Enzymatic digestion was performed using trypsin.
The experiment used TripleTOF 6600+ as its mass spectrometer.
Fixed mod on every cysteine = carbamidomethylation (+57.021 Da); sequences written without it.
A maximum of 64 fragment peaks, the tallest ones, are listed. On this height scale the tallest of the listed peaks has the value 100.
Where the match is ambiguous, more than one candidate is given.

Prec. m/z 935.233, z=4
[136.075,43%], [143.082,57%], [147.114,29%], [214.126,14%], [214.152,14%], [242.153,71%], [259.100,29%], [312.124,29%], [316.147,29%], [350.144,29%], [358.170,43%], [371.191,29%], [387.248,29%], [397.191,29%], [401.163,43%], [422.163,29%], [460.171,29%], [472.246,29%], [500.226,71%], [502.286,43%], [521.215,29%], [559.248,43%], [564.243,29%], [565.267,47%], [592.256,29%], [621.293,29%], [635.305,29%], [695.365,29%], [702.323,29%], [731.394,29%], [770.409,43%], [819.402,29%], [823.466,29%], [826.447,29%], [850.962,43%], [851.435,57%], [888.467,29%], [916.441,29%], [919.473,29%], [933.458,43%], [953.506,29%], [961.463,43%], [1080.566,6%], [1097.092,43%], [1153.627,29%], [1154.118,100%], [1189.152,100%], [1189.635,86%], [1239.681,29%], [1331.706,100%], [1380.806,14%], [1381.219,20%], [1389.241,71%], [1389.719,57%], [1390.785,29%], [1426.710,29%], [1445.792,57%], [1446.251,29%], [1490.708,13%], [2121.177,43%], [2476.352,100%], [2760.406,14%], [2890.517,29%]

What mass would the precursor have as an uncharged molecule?
First m/z − 1.00728, then × 4: 3736.903 Da.

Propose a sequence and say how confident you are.
* AAVEEYGQLDSVVANAGILHPVDTVADAKVDEWKK: confident, 99%

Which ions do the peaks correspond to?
{"136.08": "immonium Y", "143.08": "b2", "147.11": "y1", "214.15": "a3", "242.15": "b3", "371.19": "b4", "500.23": "b5", "502.29": "y8²⁺", "695.37": "y12²⁺", "731.39": "y20³⁺", "850.96": "y15²⁺", "919.47": "y16²⁺", "961.46": "b9", "1153.63": "y21²⁺", "1189.15": "y22²⁺", "1189.64": "y10", "1331.71": "y25²⁺", "1389.24": "y26²⁺", "1389.72": "y12", "1445.79": "y27²⁺", "2476.35": "y23", "2760.41": "y26-NH3", "2890.52": "y27"}